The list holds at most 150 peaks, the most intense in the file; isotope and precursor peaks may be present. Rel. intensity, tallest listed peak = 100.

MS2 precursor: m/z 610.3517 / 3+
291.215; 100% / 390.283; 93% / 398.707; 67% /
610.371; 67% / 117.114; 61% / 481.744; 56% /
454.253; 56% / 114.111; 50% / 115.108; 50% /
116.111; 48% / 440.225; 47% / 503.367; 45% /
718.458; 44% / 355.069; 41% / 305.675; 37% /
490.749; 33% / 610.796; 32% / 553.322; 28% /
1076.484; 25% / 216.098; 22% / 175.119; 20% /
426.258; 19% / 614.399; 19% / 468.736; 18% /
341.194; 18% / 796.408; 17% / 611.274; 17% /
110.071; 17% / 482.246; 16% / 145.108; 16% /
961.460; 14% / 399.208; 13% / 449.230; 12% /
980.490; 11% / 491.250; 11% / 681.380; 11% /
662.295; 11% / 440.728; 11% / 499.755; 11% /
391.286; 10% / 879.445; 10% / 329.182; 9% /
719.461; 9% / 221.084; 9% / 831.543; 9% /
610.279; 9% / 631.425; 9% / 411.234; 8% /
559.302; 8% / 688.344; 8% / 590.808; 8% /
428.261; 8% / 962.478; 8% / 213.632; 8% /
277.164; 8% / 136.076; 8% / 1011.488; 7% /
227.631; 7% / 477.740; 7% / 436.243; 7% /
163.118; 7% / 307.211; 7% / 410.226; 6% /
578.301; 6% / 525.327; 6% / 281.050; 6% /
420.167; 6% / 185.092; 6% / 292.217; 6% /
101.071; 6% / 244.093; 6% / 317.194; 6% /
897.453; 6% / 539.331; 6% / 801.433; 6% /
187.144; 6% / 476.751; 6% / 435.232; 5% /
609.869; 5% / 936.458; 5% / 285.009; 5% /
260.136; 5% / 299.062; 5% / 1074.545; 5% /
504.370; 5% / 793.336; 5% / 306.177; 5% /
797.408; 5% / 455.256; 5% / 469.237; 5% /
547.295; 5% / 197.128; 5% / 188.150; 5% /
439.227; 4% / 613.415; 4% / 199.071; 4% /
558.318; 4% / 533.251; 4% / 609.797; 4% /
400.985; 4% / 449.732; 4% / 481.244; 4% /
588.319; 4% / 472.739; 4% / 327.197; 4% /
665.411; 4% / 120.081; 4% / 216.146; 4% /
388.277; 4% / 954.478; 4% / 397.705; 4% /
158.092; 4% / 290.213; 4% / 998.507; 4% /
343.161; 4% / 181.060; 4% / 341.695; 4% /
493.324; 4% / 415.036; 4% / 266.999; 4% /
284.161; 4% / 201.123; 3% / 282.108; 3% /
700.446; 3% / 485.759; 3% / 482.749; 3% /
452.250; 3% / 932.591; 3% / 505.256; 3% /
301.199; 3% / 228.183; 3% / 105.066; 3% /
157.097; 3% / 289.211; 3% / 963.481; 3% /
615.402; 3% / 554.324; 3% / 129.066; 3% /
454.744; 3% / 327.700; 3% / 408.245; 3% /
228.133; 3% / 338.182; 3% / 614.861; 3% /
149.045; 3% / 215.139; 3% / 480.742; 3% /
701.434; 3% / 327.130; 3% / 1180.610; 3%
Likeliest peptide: [+144.1021]-ATHVGADTTLSQIVK[+144.1021]
Assignment confidence: 99%
Modifications: an iTRAQ 4-plex tag on the N-terminus and an iTRAQ 4-plex tag on K15 | Molecular formula: C74[13C]6H137N21[15N]2O25 | Monoisotopic mass: 1828.0298 Da | Precursor mass error: +1.9 ppm | Explained intensity: 64% | Bonds covered: 14 of 14 | Protein match: Copper-transporting ATPase 1 (Atp7a, Q64430) | Residues: 895-909 | Species: Mus musculus
Ion assignments: 101.07 is imm(Q) | 110.07 is imm(H) | 114.11 is reporter | 115.11 is reporter | 116.11 is reporter | 117.11 is reporter | 129.07 is int. GA | 145.11 is intact tag | 157.10 is int. VG | 187.14 is int. TL-CO | 188.15 is a1 | 197.13 is int. TL-H2O | 201.12 is int. LS | 215.14 is int. TL | 216.10 is int. SQ | 216.15 is b1 | 227.63 is b3^2 | 228.13 is int. VGA | 244.09 is int. GAD | 277.16 is b4^2 | 291.22 is y1 | 292.22 is y1 iso1 | 305.68 is b5^2 | 306.18 is b5^2 iso1 | 317.19 is b2 | 329.18 is int. LSQ | 338.18 is int. THV | 341.19 is b6^2 | 341.70 is b6^2 iso1 | 343.16 is int. VGAD | 390.28 is y2 | 391.29 is y2 iso1 | 398.71 is b7^2 | 399.21 is b7^2 iso1 | 426.26 is a3 | 436.24 is b3-H2O | 440.23 is b8-H2O^2 | 440.73 is b8-H2O^2 iso1 | 449.23 is b8^2 | 449.73 is b8^2 iso1 | 454.25 is b3 | 455.26 is b3 iso1 | 490.75 is b9-H2O^2 | 491.25 is b9-H2O^2 iso1 | 499.76 is b9^2 | 503.37 is y3 | 504.37 is y3 iso1 | 525.33 is a4 | 547.30 is b10-H2O^2 | 553.32 is b4 | 554.32 is b4 iso1 | 590.81 is b11-H2O^2 | 613.42 is y4-H2O | 614.40 is y4-NH3 | 615.40 is y4-NH3 iso1 | 631.43 is y4 | 681.38 is b6 | 700.45 is y5-H2O | 701.43 is y5-NH3 | 718.46 is y5 | 719.46 is y5 iso1 | 796.41 is b7 | 797.41 is b7 iso1 | 831.54 is y6 | 879.45 is b8-H2O | 897.45 is b8 | 932.59 is y7 | 980.49 is b9-H2O | 998.51 is b9 | 1180.61 is b11-H2O

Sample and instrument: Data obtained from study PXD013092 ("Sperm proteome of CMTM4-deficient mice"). Sample origin: Mus musculus. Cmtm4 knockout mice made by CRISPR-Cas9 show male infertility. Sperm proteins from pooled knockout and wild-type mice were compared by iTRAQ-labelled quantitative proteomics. Sample conditions: material: sperm; itraq mix: Cmtm4 knockout and wild type. Proteins were cut into peptides with trypsin. Tandem mass spectra were obtained on Q Exactive.